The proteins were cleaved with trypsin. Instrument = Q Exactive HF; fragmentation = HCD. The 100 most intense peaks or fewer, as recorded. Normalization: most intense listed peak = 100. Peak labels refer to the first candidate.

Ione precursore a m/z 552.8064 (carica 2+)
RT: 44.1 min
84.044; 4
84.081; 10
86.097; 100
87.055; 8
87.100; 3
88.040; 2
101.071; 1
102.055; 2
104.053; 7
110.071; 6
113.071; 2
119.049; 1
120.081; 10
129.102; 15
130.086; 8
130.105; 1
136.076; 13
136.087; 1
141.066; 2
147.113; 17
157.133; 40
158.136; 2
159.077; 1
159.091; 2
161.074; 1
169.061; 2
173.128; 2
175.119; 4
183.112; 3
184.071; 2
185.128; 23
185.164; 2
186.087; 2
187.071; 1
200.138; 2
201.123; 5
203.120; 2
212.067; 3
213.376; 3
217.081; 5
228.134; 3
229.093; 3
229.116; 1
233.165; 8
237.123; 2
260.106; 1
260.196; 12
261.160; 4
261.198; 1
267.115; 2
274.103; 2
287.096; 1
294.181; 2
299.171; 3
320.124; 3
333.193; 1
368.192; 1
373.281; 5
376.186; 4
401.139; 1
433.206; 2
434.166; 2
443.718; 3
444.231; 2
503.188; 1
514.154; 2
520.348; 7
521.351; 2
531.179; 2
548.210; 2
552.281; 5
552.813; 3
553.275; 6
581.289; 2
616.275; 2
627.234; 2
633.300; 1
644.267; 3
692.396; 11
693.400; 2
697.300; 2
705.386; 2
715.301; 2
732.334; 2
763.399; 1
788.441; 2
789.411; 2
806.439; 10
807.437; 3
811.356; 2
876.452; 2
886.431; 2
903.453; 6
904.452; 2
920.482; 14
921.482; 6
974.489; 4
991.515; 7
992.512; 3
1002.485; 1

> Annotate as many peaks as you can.
147.113,y1
260.196,y2
373.281,y3
520.348,y4
692.396,y6
806.439,y7
920.482,y8
991.515,y9
185.128,b2
299.171,b3
732.334,b7
129.102,y1-H2O
130.086,y1-NH3
789.411,y7-NH3
903.453,y8-NH3
974.489,y9-NH3
715.301,b7-NH3
157.133,a2
186.087,int. AN
229.093,int. NN
233.165,int. FI-CO
261.160,int. FI
287.096,int. NGD
320.124,int. GDF
376.186,int. DFI
401.139,int. NNGD
433.206,int. GDFI
434.166,int. NGDF
84.081,imm. K-NH3
86.097,imm. L/I
87.055,imm. N
88.040,imm. D
120.081,imm. F
87.100,imm. L/I 13C
130.105,y1-H2O 13C
158.136,a2 13C
261.198,y2 13C
521.351,y4 13C
693.400,y6 13C
807.437,y7 13C
904.452,y8-NH3 13C
921.482,y8 13C
992.512,y9 13C

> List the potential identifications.
LANNGDFILK
Confidence: 99%

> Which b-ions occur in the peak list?
b2, b3 and b7.

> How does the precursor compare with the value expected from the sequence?
The error is +0.7 ppm, given a calculated m/z of 552.8060.